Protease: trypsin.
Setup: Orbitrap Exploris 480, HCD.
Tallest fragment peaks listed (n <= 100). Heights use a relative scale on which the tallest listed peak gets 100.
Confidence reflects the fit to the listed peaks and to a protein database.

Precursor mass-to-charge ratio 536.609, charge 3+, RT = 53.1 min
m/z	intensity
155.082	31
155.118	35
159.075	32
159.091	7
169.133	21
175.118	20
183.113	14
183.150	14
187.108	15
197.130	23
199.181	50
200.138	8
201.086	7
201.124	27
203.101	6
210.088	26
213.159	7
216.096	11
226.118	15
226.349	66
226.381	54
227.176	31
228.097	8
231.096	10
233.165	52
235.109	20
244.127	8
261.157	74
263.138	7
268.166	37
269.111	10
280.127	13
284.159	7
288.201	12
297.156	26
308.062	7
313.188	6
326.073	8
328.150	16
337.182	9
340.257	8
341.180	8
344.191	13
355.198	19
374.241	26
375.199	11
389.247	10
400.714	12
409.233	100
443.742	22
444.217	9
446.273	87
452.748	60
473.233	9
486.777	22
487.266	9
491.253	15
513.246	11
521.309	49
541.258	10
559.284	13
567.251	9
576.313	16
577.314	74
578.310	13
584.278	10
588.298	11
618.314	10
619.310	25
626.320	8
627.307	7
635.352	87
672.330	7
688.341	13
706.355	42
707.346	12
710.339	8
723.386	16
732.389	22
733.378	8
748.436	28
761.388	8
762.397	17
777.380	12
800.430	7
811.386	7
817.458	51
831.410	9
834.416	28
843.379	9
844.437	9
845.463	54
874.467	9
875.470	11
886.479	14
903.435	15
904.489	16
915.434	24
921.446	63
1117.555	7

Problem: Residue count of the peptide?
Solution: 15 amino acid residues.

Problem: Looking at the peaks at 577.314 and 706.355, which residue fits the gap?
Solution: Here the gap is 129.041, a match for glutamate (E) with its residue mass of 129.043.

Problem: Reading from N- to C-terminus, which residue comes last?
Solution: Residue: arginine (R).

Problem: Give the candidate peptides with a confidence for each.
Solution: FITEPVSGAEMGTLR
Conf.: almost certain, 99%

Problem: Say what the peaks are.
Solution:
175.118: y1
216.096: SGA internal
226.118: VSG-H2O internal
233.165: a2
244.127: VSG internal
261.157: b2
284.159: PVS internal
288.201: y2
328.150: TEP internal
341.180: PVSG internal
344.191: b3-H2O
389.247: y3
446.273: y4
473.233: b4-H2O
491.253: b4
541.258: PVSGAE internal
559.284: y11++
577.314: y5
588.298: b5
688.341: y6-H2O
706.355: y6
777.380: y7
831.410: b8
834.416: y8
903.435: y9-H2O
921.446: y9
1117.555: y11